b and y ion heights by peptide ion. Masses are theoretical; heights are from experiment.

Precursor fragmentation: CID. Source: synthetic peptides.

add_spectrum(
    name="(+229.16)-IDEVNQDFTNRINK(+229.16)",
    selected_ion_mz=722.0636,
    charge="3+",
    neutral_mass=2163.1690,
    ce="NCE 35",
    peaks=[(343.2543,0.050,"b1"),(376.2757,0.060,"y1"),(437.2770,0.010,"y5^2"),(458.2812,0.190,"b2"),(487.8009,0.010,"y6^2"),(490.3187,0.090,"y2"),(561.3351,1.000,"y7^2"),(587.3238,0.090,"b3"),(603.4027,0.100,"y3"),(618.8485,0.040,"y8^2"),(682.8778,0.040,"y9^2"),(686.3922,0.130,"b4"),(739.8993,0.060,"y10^2"),(781.3940,0.070,"b11^2"),(789.4335,0.190,"y11^2"),(800.4351,0.050,"b5"),(837.9361,0.020,"b12^2"),(853.9548,0.400,"y12^2"),(894.9575,0.100,"b13^2"),(911.4683,0.240,"y13^2"),(928.4937,0.030,"b6"),(974.5944,0.020,"y6"),(1043.5206,0.390,"b7"),(1121.6628,0.020,"y7"),(1190.5891,0.030,"b8")]
)

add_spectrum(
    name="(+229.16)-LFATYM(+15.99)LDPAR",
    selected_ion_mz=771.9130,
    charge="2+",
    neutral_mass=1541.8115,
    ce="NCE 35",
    peaks=[(343.2543,1.000,"b1"),(458.2358,0.010,"y4"),(490.3227,0.070,"b2"),(491.7368,0.020,"y8^2"),(561.3598,0.060,"b3"),(571.3198,0.010,"y5"),(600.7896,0.050,"y10^2"),(662.4075,0.050,"b4"),(718.3552,0.030,"y6"),(825.4708,0.040,"b5"),(881.4186,0.020,"y7"),(972.5062,0.030,"b6"),(982.4662,0.030,"y8"),(1053.5034,0.050,"y9"),(1085.5903,0.030,"b7"),(1200.6172,0.910,"b8"),(1368.7070,0.020,"b10")]
)

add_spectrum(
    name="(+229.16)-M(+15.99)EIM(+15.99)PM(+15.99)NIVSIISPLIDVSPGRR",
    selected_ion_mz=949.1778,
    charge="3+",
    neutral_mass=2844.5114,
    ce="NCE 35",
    peaks=[(336.2010,1.000,"y6^2"),(619.3323,0.250,"b3"),(671.3947,0.250,"y6")]
)